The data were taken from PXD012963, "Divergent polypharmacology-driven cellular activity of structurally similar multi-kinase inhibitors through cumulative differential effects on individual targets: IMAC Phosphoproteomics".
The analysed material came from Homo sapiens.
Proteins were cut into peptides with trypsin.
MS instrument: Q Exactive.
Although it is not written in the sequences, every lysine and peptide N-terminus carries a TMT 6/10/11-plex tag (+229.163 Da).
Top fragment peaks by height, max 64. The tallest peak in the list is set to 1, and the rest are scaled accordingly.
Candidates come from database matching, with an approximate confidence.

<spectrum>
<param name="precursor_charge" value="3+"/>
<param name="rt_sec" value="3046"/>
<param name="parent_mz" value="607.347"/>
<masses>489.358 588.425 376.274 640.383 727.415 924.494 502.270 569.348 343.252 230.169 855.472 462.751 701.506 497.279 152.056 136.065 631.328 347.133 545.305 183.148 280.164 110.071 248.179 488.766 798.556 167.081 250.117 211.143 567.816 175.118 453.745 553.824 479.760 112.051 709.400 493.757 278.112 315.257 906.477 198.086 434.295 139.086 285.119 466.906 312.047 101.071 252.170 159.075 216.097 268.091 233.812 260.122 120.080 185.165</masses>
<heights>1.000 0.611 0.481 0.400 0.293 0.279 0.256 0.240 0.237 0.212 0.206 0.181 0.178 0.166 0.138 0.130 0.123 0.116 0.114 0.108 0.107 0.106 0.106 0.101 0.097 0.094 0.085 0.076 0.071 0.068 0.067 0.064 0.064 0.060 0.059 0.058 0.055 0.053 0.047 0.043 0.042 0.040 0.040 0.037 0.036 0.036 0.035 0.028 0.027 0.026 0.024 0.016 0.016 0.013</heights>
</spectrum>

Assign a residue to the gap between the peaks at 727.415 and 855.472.
They sit 128.057 apart, and that matches glutamine (Q) (residue mass 128.059).

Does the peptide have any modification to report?
Yes. Mods: phosphorylation on S7.

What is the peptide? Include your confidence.
  LPEASQS[Phospho]PLVLK: 0.99

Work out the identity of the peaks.
ion	m/z
Imm-Q	101.071
int AS	159.075
int PL-CO	183.148
int SQ-H2O	198.086
int PL	211.143
int SQ	216.097
tag ion	230.169
a1+	315.257
b1+	343.252
y1+	376.274
y6-H3PO4++	434.295
y2+	489.358
b3+	569.348
y3+	588.425
b4+	640.383
y4+	701.506
b5-H2O+	709.400
b5+	727.415
y5+	798.556
b6+	855.472
b7-H3PO4+	924.494

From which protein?
Metastasis-associated protein MTA1 (MTA1, Q13330), residues 516 to 527.

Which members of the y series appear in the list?
y1, y2, y3, y4 and y5.

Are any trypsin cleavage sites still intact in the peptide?
Count: 0.

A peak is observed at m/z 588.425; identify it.
At m/z 588.425 the ion is y3+, which denotes the last 3 residues (VLK), charge 1+.